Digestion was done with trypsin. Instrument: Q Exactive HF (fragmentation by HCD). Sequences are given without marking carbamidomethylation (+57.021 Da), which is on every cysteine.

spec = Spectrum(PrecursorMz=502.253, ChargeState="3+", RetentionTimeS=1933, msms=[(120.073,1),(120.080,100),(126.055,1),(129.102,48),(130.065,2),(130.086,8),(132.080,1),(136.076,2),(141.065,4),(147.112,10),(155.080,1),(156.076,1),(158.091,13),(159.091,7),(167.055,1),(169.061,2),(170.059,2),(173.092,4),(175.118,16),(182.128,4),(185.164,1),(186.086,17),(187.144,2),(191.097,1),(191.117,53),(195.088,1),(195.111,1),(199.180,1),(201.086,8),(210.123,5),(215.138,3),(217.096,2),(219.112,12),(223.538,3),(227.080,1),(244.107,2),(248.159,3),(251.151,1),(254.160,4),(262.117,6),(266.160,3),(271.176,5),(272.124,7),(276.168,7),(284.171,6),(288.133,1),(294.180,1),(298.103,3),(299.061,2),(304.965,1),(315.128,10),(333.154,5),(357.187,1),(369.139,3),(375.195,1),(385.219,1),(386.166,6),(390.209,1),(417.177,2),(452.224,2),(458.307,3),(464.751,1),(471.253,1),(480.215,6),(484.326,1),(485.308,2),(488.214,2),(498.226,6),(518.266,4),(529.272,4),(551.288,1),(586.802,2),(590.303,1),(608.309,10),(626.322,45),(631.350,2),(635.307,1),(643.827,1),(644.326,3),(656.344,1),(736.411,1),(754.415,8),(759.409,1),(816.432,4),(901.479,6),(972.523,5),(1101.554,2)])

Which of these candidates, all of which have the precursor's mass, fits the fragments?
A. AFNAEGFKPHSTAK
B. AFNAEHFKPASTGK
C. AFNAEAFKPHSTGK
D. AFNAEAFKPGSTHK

D.

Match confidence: 99%
Fragment ions: 120.080 = F immonium, 191.117 = a2, 129.102 = y1-H2O, 626.322 = y6, 186.086 = internal-NA, 158.091 = internal-NA-CO, 219.112 = b2, 315.128 = internal-NAE, 147.112 = y1, 608.309 = y6-H2O, 201.086 = internal-AE, 130.086 = y1-NH3, 754.415 = y7, 276.168 = internal-FK, 272.124 = internal-AEA, 480.215 = internal-PGSTH, 262.117 = internal-FN, 386.166 = internal-NAEA, 284.171 = y2, 901.479 = y8, 333.154 = b3, 972.523 = y9, 529.272 = y5, 173.092 = internal-AE-CO, 266.160 = y2-H2O, 1101.554 = y10, 586.802 = y11++, 635.307 = y12-NH3++, 551.288 = y10++, 385.219 = y3, 643.827 = y12++, 155.080 = internal-PG, 736.411 = y7-H2O